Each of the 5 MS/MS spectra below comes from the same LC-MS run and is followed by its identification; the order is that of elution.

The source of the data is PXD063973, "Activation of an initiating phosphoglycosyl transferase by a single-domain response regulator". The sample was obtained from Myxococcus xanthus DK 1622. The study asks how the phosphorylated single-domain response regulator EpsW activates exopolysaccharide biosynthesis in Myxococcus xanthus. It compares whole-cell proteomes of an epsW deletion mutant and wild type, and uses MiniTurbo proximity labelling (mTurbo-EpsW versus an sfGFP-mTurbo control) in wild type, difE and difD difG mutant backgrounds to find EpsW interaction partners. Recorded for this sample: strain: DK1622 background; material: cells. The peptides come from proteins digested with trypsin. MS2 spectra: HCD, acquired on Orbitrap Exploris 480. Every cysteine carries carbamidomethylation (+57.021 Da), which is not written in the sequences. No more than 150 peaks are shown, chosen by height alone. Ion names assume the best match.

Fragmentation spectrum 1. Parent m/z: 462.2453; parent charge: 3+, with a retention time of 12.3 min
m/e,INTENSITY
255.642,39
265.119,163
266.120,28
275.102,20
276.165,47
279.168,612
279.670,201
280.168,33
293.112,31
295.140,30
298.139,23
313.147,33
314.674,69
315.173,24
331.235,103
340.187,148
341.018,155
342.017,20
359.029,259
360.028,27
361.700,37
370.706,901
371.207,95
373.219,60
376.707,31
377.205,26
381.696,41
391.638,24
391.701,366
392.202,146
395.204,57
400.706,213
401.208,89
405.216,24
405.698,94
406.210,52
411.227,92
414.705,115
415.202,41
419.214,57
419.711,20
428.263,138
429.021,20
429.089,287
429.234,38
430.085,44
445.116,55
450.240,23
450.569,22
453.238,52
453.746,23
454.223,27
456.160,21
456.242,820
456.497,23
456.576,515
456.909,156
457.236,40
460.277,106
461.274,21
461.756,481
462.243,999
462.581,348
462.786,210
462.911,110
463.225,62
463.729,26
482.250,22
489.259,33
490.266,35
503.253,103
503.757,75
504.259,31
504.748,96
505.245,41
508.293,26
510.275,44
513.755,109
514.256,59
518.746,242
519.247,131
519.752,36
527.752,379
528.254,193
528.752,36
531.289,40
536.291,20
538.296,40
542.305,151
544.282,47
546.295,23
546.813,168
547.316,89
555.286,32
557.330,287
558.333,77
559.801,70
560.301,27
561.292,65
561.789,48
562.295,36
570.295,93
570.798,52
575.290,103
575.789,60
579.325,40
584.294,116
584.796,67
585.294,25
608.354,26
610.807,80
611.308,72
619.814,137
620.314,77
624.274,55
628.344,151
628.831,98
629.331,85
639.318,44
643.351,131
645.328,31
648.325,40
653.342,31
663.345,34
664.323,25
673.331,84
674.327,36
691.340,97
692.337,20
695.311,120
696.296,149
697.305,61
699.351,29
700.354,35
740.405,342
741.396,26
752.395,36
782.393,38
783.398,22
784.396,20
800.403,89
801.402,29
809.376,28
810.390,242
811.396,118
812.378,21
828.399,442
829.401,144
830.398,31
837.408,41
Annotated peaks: 265.119 = a2, 266.120 = a2 isotope, 275.102 = b2-18, 279.168 = y5(2+), 279.670 = y5(2+) isotope, 280.168 = y5(2+) 2nd isotope, 293.112 = b2, 331.235 = y3, 340.187 = int PEI, 405.698 = b6-18(2+), 411.227 = int PEIA, 414.705 = b6(2+), 454.223 = b7-18(2+), 456.242 = precursor-18(3+), 456.576 = precursor-18(3+) isotope, 456.909 = precursor-18(3+) 2nd isotope, 460.277 = y4, 462.243 = precursor(3+), 462.581 = precursor(3+) isotope, 462.911 = precursor(3+) 2nd isotope, 490.266 = y8(2+), 518.746 = b8-18(2+), 519.247 = b8-18(2+) isotope, 519.752 = b8-18(2+) 2nd isotope, 527.752 = b8(2+), 528.254 = b8(2+) isotope, 528.752 = b8(2+) 2nd isotope, 536.291 = int LREH, 538.296 = y9-17(2+), 544.282 = b4-18, 546.813 = y9(2+), 547.316 = y9(2+) isotope, 557.330 = y5, 558.333 = y5 isotope, 562.295 = int YLRE, 575.290 = b9-18(2+), 575.789 = b9-18(2+) isotope, 584.294 = b9(2+), 584.796 = b9(2+) isotope, 585.294 = b9(2+) 2nd isotope, 610.807 = b10-18(2+), 611.308 = b10-18(2+) isotope, 619.814 = b10(2+), 620.314 = b10(2+) isotope, 628.344 = y10(2+), 663.345 = a5, 673.331 = b5-18, 691.340 = b5, 692.337 = b5 isotope, 800.403 = a6, 801.402 = a6 isotope, 810.390 = b6-18, 811.396 = b6-18 isotope, 828.399 = b6, 829.401 = b6 isotope, 830.398 = b6 2nd isotope
Top hit: EYLREHPEIAK (99%)
Observed mass: 1383.714 Da | Order not fixed by the main ion series: R4-E5

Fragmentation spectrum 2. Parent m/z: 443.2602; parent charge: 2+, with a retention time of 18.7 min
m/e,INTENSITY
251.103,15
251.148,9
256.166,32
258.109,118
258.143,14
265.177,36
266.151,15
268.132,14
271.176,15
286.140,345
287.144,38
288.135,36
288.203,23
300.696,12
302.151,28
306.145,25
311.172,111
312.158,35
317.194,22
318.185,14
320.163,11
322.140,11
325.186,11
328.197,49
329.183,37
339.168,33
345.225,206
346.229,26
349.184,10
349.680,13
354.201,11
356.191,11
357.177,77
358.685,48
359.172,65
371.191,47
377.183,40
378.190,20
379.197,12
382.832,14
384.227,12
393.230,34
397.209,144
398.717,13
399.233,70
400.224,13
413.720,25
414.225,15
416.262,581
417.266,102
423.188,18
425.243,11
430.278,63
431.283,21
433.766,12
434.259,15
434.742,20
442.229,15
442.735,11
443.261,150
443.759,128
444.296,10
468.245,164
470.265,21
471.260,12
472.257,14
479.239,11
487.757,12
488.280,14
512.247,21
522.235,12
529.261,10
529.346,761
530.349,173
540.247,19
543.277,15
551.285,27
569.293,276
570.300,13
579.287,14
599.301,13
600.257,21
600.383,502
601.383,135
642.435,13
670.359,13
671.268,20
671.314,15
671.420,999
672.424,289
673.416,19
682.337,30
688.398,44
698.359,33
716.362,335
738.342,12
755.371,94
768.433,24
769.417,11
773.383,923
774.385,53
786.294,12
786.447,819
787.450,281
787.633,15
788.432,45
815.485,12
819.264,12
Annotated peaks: 256.166 = int AAL, 258.109 = int DAA, 258.143 = a3, 265.177 = y5(2+), 268.132 = b3-18, 271.176 = y2-17, 286.140 = b3, 287.144 = b3 isotope, 288.203 = y2, 300.696 = y6(2+), 328.197 = y3-17, 329.183 = a4, 339.168 = b4-18, 345.225 = y3, 346.229 = y3 isotope, 357.177 = b4, 371.191 = int DAAL, 399.233 = y4-17, 416.262 = y4, 417.266 = y4 isotope, 434.259 = precursor-18(2+), 443.261 = precursor(2+), 443.759 = precursor(2+) isotope, 470.265 = b5, 529.346 = y5, 530.349 = y5 isotope, 600.383 = y6, 601.383 = y6 isotope, 671.420 = y7, 672.424 = y7 isotope, 768.433 = y8-18, 769.417 = y8-17, 786.447 = y8, 787.450 = y8 isotope
Top hit: VDAALAGIR (99%)
Observed mass: 884.506 Da | Order not fixed by the main ion series: I8-R9

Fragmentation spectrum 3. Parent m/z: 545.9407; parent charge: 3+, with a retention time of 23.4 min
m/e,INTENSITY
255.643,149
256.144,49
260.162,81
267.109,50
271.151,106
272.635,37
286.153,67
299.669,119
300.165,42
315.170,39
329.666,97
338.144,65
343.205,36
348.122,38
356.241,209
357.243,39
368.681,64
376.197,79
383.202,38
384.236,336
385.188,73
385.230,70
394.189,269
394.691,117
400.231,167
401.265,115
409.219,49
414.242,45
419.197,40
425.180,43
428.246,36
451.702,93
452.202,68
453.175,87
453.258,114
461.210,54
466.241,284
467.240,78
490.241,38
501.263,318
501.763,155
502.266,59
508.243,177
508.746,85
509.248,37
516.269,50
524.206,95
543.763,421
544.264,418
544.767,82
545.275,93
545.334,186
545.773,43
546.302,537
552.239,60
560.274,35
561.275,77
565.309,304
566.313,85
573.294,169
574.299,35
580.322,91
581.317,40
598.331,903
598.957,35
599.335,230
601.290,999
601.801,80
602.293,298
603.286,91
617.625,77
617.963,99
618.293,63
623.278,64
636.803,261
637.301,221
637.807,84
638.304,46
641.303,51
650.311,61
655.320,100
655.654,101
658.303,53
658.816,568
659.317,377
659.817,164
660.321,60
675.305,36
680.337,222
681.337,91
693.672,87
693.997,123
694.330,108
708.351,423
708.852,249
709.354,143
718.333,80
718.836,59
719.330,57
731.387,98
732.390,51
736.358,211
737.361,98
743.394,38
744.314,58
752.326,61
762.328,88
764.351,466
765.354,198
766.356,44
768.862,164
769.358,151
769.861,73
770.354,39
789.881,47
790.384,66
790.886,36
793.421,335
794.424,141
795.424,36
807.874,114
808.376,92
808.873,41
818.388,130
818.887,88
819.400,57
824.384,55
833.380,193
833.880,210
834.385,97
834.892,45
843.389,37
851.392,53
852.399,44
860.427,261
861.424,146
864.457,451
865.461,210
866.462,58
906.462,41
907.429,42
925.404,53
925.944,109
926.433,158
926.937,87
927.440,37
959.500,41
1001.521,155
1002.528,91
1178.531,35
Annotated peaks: 286.153 = y2-17, 299.669 = y5(2+), 383.202 = y3-17, 400.231 = y3, 461.210 = b4, 508.243 = y13(3+), 560.274 = b5, 580.322 = y5-18, 598.331 = y5, 599.335 = y5 isotope, 675.305 = b6, 744.314 = b7-18, 762.328 = b7, 925.404 = b8
Top hit: LM(+15.99)EAVDSYIPTPQR (90%)
Observed mass: 1634.800 Da | Order not fixed by the main ion series: M2-A4, P10-T11, P12-R14
Another precursor seems to contribute: RGGICGYVDAEHALDVGYAR/4 at m/z 545.51, with 271.151 = b3, 384.236 = b4, 409.219 = y3, 466.241 = y4, 544.264 = b5, 565.309 = y5, 601.290 = b6, 680.337 = y6, 764.351 = b7, 793.421 = y7, 864.457 = y8, 1001.521 = y9, 1178.531 = b11

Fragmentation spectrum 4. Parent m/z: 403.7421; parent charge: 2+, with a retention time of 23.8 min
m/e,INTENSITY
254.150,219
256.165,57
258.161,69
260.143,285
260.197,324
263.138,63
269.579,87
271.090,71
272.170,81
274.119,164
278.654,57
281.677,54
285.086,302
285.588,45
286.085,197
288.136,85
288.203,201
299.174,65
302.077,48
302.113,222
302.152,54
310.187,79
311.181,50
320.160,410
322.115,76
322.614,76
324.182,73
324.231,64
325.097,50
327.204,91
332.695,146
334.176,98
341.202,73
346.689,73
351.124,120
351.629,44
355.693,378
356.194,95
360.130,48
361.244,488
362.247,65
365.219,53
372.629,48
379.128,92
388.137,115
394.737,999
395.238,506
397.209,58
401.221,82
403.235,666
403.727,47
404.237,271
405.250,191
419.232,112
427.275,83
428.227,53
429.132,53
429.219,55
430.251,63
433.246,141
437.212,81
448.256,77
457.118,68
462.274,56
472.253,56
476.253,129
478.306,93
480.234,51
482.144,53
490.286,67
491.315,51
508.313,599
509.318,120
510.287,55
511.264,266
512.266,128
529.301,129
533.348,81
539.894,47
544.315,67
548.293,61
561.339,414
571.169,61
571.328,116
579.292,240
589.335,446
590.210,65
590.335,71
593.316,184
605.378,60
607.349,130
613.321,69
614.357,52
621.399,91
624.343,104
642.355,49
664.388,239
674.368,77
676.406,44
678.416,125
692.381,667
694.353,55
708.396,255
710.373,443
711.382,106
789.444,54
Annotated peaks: 260.197 = y2, 299.174 = b3, 361.244 = y3, 362.247 = y3 isotope, 394.737 = precursor-18(2+), 395.238 = precursor-18(2+) isotope, 419.232 = int GIFT, 428.227 = b4-18, 429.219 = b4-17, 508.313 = y4, 509.318 = y4 isotope, 621.399 = y5, 642.355 = b6-18, 678.416 = y6
Top hit: QGIFTLK (90%)
Observed mass: 805.470 Da | Order not fixed by the main ion series: L6-K7

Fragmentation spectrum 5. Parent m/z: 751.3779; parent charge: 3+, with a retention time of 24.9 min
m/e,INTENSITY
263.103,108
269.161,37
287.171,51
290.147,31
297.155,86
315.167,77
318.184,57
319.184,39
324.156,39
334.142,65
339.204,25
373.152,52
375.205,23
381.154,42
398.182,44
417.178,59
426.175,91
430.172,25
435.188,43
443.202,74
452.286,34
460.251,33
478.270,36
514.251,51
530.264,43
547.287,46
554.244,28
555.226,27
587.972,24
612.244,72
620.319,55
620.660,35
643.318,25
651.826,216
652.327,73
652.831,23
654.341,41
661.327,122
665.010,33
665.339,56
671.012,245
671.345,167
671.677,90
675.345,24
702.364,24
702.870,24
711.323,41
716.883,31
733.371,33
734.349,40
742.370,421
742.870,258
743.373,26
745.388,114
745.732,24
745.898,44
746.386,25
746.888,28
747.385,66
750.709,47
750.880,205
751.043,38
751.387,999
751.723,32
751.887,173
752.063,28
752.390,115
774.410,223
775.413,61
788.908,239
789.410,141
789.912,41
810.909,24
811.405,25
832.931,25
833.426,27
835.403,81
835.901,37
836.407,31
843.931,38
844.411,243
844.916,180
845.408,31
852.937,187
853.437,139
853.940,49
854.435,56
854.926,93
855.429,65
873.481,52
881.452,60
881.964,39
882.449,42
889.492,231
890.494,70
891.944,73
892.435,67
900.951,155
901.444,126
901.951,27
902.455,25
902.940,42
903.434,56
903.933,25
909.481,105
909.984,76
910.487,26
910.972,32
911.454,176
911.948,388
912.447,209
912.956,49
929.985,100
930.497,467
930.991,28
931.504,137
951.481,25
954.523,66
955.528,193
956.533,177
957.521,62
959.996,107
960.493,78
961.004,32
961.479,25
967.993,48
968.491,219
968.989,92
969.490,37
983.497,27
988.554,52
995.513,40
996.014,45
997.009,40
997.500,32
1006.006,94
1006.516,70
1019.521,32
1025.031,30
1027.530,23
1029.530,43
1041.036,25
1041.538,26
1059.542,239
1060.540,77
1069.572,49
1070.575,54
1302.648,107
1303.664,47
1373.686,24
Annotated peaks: 263.103 = b2, 287.171 = y3-18, 318.184 = int FLG, 334.142 = b3, 417.178 = b4-18, 435.188 = b4, 530.264 = b5-18, 716.883 = y15(2+), 742.370 = b16-18(2+), 742.870 = b16-18(2+) isotope, 743.373 = b16-18(2+) 2nd isotope, 745.388 = y16(2+), 751.387 = precursor(3+), 751.723 = precursor(3+) isotope, 752.063 = precursor(3+) 2nd isotope, 788.908 = y17(2+), 789.410 = y17(2+) isotope, 789.912 = y17(2+) 2nd isotope, 843.931 = y18-18(2+), 852.937 = y18(2+), 853.437 = y18(2+) isotope, 853.940 = y18(2+) 2nd isotope, 854.435 = y18(2+) 3rd isotope, 909.481 = y19(2+), 909.984 = y19(2+) isotope, 910.487 = y19(2+) 2nd isotope, 951.481 = y20-17(2+), 959.996 = y20(2+), 960.493 = y20(2+) isotope, 995.513 = y21(2+), 996.014 = y21(2+) isotope
Top hit: DFATLQSGGAGTAARPEFLGTGK (90%)
Observed mass: 2251.112 Da | Order not fixed by the main ion series: D1-F2, G9-K23